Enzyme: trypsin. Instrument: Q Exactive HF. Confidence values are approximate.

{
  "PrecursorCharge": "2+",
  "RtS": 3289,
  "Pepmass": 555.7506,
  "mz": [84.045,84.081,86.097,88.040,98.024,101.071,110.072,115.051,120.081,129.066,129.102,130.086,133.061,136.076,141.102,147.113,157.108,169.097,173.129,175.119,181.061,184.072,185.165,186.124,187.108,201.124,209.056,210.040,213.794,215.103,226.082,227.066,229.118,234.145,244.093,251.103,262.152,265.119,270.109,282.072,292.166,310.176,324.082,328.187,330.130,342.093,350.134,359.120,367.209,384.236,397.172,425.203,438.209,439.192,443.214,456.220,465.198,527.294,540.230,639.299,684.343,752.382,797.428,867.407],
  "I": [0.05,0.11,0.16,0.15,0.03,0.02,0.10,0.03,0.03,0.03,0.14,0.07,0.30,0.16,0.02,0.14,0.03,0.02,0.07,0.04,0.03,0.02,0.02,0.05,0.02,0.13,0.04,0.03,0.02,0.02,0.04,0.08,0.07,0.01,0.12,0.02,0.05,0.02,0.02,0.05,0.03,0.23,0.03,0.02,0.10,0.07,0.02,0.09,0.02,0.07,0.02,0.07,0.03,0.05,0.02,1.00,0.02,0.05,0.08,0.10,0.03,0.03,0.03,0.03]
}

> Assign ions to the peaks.
* 84.045 = immonium Q-NH3
* 84.081 = immonium K-NH3
* 86.097 = immonium L/I
* 88.040 = a1
* 101.071 = immonium Q
* 129.102 = y1-H2O
* 130.086 = y1-NH3
* 136.076 = immonium Y
* 147.113 = y1
* 226.082 = b2-H2O
* 227.066 = b2-NH3
* 244.093 = b2
* 292.166 = y2-H2O
* 310.176 = y2
* 328.187 = internal DIV
* 330.130 = internal VDD
* 342.093 = b3-NH3
* 359.120 = b3
* 425.203 = y3
* 443.214 = internal DIVD
* 540.230 = y4
* 639.299 = y5
* 752.382 = y6
* 867.407 = y7

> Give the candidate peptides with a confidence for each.
- DQDIVDDYK (confident, 99%)

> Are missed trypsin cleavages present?
None present.

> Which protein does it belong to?
GTP cyclohydrolase FolE2 (folE, X5E0Y0), residues 203 to 211; number of other genes with the same peptide: 2.